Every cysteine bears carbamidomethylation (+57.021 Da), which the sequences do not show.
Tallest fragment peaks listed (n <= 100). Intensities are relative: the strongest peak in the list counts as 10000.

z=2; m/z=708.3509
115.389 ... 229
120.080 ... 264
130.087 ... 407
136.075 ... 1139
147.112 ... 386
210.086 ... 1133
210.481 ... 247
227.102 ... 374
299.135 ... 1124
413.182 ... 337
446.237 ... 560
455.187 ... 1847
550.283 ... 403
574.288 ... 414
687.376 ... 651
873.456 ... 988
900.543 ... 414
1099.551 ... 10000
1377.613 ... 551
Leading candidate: GSTAPEWLQAEAR
Confidence: 0.90
Lower-ranked matches: -
Mass error: +2.2 ppm | Share of listed intensity explained: 69% | Cleavages seen: 5 of 12 | Order not fixed by the main ion series: G1-A4, P5-E6, A10-R13
Labelled peaks: 227.10 is int PE, 299.14 is b4-H2O, 413.18 is int PEW, 446.24 is y4, 550.28 is y9++, 574.29 is y5, 687.38 is y6, 873.46 is y7, 1099.55 is y9

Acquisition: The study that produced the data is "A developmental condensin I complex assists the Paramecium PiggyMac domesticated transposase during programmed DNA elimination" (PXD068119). The origin of the sample is Paramecium tetraurelia. Cleaved with trypsin. MS/MS acquired on timsTOF Pro 2.